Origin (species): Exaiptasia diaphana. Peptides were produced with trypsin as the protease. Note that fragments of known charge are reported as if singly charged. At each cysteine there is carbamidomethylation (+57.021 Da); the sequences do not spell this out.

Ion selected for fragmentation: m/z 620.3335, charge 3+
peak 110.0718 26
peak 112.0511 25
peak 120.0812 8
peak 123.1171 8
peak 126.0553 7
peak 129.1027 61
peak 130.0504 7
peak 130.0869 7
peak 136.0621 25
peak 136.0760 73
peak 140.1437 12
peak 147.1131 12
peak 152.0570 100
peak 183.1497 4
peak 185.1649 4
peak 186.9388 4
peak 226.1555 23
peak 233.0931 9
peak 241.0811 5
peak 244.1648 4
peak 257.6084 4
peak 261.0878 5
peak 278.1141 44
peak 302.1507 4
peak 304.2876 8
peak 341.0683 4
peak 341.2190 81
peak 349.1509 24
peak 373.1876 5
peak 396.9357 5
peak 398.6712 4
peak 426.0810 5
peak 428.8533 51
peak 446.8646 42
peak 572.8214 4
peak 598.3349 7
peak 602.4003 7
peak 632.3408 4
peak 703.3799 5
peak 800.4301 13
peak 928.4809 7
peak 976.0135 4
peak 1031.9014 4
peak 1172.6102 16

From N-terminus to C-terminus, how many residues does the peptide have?
It has 17 residues.

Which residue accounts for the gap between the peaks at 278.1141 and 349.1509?
Gap of 71.0368 observed, consistent with residue mass 71.0371 for alanine (A).

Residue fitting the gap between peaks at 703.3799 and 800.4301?
The distance between the peaks is 97.0502, which fits the residue mass of proline (P), 97.0528.

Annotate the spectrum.
y1 +K	147.11
y2 +P	244.16
y3 +P	341.22
y5 +YQ	632.34
y6 +A	703.38
y7 +P	800.43
y9 +GA	928.48
y11 +PF	1172.61
b2 +YN	278.11
b3 +A	349.15
y1-H2O	129.10
y1-NH3	130.09
y2-H2O	226.16
b2-NH3	261.09
int(PFG)	302.15
int(PFGA)	373.19
int(PKPFGA)	598.33
imm(F)	120.08
imm(Y)	136.08

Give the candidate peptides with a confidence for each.
* YNAIPKPFGAPAYQPPK - secure, 99%

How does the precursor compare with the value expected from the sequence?
Theoretical m/z 620.3332; mass error +0.5 ppm.

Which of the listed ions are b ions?
b2 and b3.